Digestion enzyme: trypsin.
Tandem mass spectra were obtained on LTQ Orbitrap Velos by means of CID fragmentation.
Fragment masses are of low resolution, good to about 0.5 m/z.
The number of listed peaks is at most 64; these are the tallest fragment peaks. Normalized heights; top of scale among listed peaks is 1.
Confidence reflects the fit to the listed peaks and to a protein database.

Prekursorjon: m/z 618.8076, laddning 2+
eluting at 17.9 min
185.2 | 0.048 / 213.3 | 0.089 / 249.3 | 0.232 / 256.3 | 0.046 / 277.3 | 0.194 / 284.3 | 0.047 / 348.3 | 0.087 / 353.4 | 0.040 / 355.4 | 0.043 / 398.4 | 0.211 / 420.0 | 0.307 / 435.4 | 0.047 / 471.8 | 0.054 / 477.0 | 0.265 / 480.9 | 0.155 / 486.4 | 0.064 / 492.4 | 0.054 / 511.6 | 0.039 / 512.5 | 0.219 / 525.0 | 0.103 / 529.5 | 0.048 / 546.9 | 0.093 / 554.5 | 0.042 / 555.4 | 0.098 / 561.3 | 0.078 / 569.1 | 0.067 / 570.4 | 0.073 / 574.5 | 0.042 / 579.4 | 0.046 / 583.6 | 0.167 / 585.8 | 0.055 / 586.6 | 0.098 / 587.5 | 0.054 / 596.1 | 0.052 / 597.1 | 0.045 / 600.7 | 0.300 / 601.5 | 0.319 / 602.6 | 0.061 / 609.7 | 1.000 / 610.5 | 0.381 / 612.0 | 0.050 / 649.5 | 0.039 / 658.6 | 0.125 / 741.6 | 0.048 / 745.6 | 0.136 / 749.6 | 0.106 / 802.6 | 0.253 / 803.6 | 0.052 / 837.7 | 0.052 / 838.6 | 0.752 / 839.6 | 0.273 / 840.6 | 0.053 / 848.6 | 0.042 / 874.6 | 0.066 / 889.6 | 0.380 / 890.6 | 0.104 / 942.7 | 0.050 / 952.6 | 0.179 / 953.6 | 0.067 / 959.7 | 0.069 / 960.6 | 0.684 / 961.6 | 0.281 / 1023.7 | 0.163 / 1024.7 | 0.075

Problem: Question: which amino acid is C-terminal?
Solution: Arginine (R)

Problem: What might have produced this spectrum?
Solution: YLASGSGDTTVR(+10)
P(correct): 99%
Alternatives: none close

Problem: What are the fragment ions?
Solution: 185.2 -> y1, 284.3 -> y2, 486.4 -> y4, 601.5 -> y5, 658.6 -> y6, 745.6 -> y7, 802.6 -> y8, 889.6 -> y9, 960.6 -> y10, 480.9 -> y10^2, 277.3 -> b2, 348.3 -> b3, 435.4 -> b4, 492.4 -> b5, 579.4 -> b6, 249.3 -> a2, 609.7 -> prec-H2O^2, 602.6 -> y5 M+1, 803.6 -> y8 M+1, 890.6 -> y9 M+1, 961.6 -> y10 M+1

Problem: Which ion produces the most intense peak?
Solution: For m/z 609.7, the assignment is prec-H2O^2: the whole peptide after loss of water.

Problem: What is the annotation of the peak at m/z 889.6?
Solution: That peak, m/z 889.6, is y9: the last 9 residues (SGSGDTTVR), charge 1+.

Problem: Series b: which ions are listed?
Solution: b2, b3, b4, b5 and b6.

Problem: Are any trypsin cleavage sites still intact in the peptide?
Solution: No site was missed.